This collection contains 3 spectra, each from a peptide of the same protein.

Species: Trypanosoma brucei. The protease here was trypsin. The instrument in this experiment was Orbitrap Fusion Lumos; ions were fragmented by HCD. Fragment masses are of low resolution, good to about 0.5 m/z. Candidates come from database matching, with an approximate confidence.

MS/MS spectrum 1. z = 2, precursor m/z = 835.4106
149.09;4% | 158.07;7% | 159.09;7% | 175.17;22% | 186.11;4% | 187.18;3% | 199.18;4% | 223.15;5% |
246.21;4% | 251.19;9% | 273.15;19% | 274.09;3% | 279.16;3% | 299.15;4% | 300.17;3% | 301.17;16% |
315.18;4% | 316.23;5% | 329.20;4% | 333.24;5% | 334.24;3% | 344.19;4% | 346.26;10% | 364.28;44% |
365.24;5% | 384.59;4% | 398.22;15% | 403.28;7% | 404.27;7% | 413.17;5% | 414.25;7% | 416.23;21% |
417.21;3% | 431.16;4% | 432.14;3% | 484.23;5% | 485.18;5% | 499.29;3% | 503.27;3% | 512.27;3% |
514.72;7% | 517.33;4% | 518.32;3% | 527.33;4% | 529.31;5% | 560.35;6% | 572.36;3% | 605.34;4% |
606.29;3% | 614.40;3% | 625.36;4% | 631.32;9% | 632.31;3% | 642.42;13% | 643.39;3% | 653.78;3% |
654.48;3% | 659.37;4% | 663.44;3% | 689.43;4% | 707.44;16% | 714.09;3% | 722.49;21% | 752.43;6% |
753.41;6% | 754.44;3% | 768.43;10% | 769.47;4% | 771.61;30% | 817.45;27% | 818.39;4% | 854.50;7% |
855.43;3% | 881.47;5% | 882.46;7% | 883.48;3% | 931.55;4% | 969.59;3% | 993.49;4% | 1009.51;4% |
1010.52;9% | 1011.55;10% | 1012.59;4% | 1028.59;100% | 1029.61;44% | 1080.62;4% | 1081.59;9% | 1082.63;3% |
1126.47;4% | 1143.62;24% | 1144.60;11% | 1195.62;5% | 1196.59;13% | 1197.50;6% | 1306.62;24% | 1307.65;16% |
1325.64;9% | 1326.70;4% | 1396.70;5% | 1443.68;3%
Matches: {"LLHYDPYHNINDR": "almost certain"}
Assigned peaks:
y1	175.17
y3	404.27
y4	517.33
y5	631.32
y6	768.43
y7	931.55
y8	1028.59
y9	1143.62
y10	1306.62
y11	1443.68
y11^2	722.49
b3	364.28
b4	527.33
b5	642.42
y2-NH3	273.15
y8-H2O	1010.52
b3-H2O	346.26
a2	199.18
y8-NH3 or a8	1011.55
b3 iso1	365.24
y5 iso1	632.31
b5 iso1	643.39
y6 iso1	769.47
y8 iso1	1029.61
y9 iso1	1144.60
y10 iso1	1307.65

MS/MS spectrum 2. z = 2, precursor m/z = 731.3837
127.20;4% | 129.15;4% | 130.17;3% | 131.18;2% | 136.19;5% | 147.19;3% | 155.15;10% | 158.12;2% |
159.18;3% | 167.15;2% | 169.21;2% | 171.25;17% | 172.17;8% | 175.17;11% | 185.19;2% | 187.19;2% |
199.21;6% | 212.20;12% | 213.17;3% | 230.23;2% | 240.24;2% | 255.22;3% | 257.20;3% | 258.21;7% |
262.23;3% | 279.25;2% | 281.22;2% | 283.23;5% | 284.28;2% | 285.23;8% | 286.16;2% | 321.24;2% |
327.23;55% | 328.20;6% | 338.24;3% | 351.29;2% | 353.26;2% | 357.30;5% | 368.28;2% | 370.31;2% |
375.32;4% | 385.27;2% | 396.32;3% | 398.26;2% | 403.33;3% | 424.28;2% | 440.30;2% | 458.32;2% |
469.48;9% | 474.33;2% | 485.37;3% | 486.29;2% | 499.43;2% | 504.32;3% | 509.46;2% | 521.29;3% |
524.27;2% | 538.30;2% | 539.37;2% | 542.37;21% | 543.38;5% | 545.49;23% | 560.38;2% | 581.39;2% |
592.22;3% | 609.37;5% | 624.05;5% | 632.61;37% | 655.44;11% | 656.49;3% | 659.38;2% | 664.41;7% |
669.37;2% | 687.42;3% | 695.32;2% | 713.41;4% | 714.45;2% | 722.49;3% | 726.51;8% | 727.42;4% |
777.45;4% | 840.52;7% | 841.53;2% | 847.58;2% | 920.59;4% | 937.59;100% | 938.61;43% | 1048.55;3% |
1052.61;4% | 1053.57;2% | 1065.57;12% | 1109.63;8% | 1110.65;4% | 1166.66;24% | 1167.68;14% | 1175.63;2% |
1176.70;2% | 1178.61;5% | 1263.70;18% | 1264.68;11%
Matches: {"VVPGGDPNAIGFYR": "almost certain"}
Assigned peaks:
y1	175.17
y2	338.24
y3	485.37
y4	542.37
y5	655.44
y6	726.51
y7	840.52
y8	937.59
y8^2	469.48
y9	1052.61
y10	1109.63
y11	1166.66
y12	1263.70
y12^2	632.61
b2	199.21
b4	353.26
a2	171.25
p-H2O^2	722.49
immonium Y	136.19
y4 iso1	543.38
y5 iso1	656.49
y6 iso1	727.42
y7 iso1	841.53
y8 iso1	938.61
y9 iso1	1053.57
y10 iso1	1110.65
y11 iso1	1167.68
y12 iso1	1264.68

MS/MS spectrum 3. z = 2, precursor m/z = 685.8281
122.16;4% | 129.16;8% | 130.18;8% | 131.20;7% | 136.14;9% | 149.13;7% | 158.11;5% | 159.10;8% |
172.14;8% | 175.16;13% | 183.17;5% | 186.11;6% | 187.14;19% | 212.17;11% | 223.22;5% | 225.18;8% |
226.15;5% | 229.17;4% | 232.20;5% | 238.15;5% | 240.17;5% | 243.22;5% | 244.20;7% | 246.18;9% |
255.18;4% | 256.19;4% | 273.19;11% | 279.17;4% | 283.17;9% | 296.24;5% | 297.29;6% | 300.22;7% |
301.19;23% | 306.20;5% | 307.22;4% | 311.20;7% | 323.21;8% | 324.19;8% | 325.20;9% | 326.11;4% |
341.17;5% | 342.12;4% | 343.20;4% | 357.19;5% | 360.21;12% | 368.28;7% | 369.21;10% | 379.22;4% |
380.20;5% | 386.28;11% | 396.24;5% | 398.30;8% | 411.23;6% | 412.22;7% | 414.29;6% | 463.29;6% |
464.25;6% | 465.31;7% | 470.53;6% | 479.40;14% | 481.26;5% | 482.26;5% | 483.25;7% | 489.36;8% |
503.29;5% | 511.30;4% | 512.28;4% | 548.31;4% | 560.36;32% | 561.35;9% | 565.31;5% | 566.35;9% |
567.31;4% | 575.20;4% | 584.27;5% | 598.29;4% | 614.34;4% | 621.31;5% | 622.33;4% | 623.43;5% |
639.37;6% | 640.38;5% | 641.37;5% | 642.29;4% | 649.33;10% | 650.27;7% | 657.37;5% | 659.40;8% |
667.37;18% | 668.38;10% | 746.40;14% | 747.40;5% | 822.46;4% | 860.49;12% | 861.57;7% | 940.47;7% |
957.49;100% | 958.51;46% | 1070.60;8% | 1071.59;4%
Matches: {"GGGELPNWAEQGR": "almost certain"}
Assigned peaks:
y1	175.16
y2	232.20
y3	360.21
y4	489.36
y5	560.36
y6	746.40
y7	860.49
y8	957.49
y8^2	479.40
y9	1070.60
b3	172.14
b4	301.19
b5	414.29
b6	511.30
y1-NH3	158.11
y3-NH3	343.20
y8-NH3	940.47
b4-H2O	283.17
b5-H2O	396.24
a4	273.19
a5	386.28
immonium W	159.10
y5 iso1	561.35
y6 iso1	747.40
y7 iso1	861.57
y8 iso1	958.51
y9 iso1	1071.59

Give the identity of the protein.
Prolyl endopeptidase-like (Tb07.26A24.30, Q57XB0).

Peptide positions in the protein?
VVPGGDPNAIGFYR (133-146), GGGELPNWAEQGR (582-594), LLHYDPYHNINDR (691-703).

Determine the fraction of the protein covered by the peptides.
4% of the sequence (40 out of 904 residues).